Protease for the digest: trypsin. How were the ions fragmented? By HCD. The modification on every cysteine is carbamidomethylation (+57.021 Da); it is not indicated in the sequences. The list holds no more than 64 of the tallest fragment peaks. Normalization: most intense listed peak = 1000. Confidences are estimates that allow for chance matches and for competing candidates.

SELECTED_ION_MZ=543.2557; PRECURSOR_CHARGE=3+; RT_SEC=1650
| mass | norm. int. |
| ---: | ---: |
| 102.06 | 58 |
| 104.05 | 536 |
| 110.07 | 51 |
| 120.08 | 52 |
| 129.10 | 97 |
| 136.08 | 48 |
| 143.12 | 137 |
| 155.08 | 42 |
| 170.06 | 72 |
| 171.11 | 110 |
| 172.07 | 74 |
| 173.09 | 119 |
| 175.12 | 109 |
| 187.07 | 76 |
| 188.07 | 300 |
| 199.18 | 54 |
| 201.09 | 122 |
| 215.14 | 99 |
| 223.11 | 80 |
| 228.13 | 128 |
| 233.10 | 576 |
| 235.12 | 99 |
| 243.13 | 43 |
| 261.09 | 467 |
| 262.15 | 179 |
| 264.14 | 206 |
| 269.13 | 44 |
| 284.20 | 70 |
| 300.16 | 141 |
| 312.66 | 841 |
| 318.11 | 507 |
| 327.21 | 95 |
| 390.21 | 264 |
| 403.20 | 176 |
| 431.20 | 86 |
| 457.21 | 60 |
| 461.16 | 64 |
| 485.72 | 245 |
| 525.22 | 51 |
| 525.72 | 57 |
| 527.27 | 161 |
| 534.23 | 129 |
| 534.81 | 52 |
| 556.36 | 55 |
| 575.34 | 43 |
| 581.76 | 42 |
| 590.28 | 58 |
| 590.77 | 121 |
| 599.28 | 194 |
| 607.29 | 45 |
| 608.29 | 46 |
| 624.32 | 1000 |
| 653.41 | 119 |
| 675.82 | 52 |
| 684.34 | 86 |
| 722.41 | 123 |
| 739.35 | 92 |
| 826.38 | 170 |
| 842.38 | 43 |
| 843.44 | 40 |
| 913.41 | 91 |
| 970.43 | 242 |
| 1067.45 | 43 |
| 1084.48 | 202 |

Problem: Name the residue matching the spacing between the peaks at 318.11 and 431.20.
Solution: The peaks are 113.09 apart, matching leucine or isoleucine (L/I) with residue mass 113.08.

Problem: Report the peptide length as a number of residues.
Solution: Residue count: 15.

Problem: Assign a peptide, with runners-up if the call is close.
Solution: MEGLLNGSSDPHQSR
Conf.: 99%

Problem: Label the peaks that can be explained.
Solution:
m/z 102.06: immonium E
m/z 104.05: immonium M
m/z 110.07: immonium H
m/z 143.12: GL-CO internal
m/z 171.11: GL internal
m/z 172.07: NG internal
m/z 175.12: y_1+
m/z 187.07: EG internal
m/z 228.13: LN internal
m/z 233.10: a_2+
m/z 235.12: PH internal
m/z 261.09: b_2+
m/z 262.15: y_2+
m/z 264.14: y_4++
m/z 284.20: GLL internal
m/z 300.16: EGL internal
m/z 312.66: y_5++
m/z 318.11: b_3+
m/z 390.21: y_3+
m/z 403.20: a_4+
m/z 431.20: b_4+
m/z 457.21: y_8++
m/z 485.72: y_9++
m/z 527.27: y_4+
m/z 534.23: y_10-NH3++
m/z 590.28: y_11-H2O++
m/z 590.77: y_11-NH3++
m/z 599.28: y_11++
m/z 607.29: y_5-NH3+
m/z 624.32: y_5+
m/z 675.82: y_13-NH3++
m/z 684.34: y_13++
m/z 739.35: y_6+
m/z 826.38: y_7+
m/z 913.41: y_8+
m/z 970.43: y_9+
m/z 1067.45: y_10-NH3+
m/z 1084.48: y_10+

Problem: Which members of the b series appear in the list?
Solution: b2, b3 and b4.